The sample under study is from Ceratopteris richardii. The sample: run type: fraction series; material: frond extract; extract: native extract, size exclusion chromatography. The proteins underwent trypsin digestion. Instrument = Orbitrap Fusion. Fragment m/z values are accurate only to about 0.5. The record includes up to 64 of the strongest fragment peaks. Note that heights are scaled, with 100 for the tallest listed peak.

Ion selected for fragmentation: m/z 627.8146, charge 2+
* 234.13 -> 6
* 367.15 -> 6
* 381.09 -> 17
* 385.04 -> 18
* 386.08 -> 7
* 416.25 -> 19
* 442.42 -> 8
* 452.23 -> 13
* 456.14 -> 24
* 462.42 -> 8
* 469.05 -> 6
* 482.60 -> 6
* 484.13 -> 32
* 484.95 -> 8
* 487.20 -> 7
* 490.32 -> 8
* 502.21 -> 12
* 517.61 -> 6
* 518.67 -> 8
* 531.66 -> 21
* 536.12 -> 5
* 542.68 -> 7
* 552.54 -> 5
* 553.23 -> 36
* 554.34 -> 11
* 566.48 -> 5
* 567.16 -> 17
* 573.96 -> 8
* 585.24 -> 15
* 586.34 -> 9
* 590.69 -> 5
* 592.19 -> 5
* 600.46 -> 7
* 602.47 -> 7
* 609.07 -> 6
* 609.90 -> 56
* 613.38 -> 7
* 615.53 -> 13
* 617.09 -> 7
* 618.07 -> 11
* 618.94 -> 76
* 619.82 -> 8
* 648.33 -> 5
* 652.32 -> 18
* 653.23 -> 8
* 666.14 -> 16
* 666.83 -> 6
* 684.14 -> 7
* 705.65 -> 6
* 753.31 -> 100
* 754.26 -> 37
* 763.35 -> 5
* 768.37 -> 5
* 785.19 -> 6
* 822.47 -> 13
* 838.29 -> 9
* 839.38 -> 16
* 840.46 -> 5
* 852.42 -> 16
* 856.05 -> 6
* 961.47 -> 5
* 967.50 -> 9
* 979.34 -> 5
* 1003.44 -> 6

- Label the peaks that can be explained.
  [(234.13, "y2"), (381.09, "y3"), (452.23, "y4"), (553.23, "y5"), (652.32, "y6"), (753.31, "y7"), (852.42, "y8"), (967.50, "y9"), (502.21, "b5"), (385.04, "b4-H2O"), (585.24, "b6-H2O"), (1003.44, "b10-H2O"), (484.13, "b5-H2O or y9++"), (618.94, "parent-H2O++"), (554.34, "y5 iso1"), (653.23, "y6 iso1"), (754.26, "y7 iso1")]

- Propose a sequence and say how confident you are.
  EGTDVTVTAFSK
Certainty: secure, 99%
Alternatives: none